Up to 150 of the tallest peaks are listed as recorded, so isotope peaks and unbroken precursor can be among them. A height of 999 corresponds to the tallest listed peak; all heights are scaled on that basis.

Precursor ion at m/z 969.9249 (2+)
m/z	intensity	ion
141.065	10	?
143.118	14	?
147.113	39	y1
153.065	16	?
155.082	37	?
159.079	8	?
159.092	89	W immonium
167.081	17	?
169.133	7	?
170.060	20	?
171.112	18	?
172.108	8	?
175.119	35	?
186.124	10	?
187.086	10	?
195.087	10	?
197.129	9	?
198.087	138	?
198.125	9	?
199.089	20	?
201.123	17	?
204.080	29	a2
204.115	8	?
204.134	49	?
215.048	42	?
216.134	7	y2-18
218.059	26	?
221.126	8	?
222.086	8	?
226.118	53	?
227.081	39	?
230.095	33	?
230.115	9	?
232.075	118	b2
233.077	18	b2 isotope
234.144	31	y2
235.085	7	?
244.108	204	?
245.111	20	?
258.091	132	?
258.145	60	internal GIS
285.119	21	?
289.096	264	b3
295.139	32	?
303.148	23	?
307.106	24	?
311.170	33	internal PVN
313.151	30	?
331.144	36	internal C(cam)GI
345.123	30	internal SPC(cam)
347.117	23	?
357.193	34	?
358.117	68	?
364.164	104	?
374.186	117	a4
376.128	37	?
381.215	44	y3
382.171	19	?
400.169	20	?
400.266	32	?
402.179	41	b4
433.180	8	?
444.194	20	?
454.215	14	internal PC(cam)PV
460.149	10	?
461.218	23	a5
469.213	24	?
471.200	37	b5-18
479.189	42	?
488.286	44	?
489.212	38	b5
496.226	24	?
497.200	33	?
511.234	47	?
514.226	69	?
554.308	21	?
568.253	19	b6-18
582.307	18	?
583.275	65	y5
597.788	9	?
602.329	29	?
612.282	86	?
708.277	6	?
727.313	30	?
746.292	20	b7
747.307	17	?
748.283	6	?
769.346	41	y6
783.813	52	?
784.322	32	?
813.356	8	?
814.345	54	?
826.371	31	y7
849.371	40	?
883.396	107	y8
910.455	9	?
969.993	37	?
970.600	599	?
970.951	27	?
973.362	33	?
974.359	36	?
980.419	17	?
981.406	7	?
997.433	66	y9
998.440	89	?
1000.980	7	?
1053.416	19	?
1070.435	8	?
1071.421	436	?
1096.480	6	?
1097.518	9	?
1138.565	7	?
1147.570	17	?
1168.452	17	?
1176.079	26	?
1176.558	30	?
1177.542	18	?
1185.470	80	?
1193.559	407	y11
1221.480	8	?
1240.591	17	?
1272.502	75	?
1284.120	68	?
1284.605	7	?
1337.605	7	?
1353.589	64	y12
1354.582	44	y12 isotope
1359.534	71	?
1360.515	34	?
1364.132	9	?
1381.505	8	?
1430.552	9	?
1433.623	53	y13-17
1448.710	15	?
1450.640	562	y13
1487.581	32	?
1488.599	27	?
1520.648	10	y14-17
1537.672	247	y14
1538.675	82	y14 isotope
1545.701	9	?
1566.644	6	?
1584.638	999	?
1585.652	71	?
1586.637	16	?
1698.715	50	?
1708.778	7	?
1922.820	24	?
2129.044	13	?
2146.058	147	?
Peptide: AC(cam)GISPC(cam)PVNGGWSDFSK
Confidence: 99%
Calculated mass: 1937.8400 Da
Bonds covered: 14 of 17
Protein match: Uncharacterized protein (NEMVEDRAFT_v1g121678, A7SKI9)
Neutral mass: 1937.835 Da
Residues whose order the peaks leave open: A1-C2, P8-V9, S14-D15

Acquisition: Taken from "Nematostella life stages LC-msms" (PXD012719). Source organism: Nematostella vectensis. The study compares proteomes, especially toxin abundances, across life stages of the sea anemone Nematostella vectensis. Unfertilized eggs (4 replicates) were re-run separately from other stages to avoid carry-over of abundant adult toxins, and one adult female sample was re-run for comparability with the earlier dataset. The proteins were cleaved with trypsin. What were the spectra measured on? Q Exactive. Fragments with a clear isotope pattern were recalculated as singly charged ions.